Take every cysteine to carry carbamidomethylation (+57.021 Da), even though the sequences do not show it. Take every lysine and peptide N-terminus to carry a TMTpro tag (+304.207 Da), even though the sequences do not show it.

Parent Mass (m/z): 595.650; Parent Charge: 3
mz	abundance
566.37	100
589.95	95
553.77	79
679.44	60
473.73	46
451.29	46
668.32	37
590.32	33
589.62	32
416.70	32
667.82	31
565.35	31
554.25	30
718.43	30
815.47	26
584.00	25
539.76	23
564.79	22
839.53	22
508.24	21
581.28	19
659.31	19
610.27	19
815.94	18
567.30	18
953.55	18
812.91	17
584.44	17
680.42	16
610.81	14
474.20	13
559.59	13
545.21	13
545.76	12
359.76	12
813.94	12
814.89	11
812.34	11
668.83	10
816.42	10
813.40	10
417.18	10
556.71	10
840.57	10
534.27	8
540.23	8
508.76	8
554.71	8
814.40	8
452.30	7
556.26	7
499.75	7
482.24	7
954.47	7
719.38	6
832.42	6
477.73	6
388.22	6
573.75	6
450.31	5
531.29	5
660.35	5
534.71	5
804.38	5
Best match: FEHNNCLDK
Probability correct: 0.99
Alternatives: none close
PTMs: only the fixed ones
Molecular formula: C65[13C]14H123N17[15N]4O23S
Theoretical neutral mass: 1783.9172 Da
Bond coverage: 8 of 8
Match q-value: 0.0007
Measured neutral mass: 1783.928 Da
Explained peaks:
- y1+, 451.29
- y2+, 566.37
- y3+, 679.44
- y4+, 839.53
- y5+, 953.55
- y5++, 477.73
- y6++, 534.27
- b1+, 452.30
- b2+, 581.28
- b3+, 718.43
- b3++, 359.76
- b4+, 832.42
- b4++, 416.70
- b5++, 473.73
- b6++, 553.77
- b7++, 610.27
- b8++ or y8++, 667.82
- parent-H2O+++, 589.95
- y2+ isotope, 567.30
- y3+ isotope, 680.42
- b3+ isotope, 719.38
- y4+ isotope, 840.57
- y5+ isotope, 954.47

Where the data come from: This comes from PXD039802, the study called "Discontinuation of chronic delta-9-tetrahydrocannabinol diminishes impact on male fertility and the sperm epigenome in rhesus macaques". Source organism: Macaca mulatta. The sample: run type: fraction series; material: seminal fluid; mixed conditions: pre-THC, moderate THC, heavy THC and post-discontinuation samples plus pooled reference. Protein digestion was performed with trypsin. Spectra were acquired on Orbitrap Fusion. The fragment scans are low resolution (about ±0.5 m/z).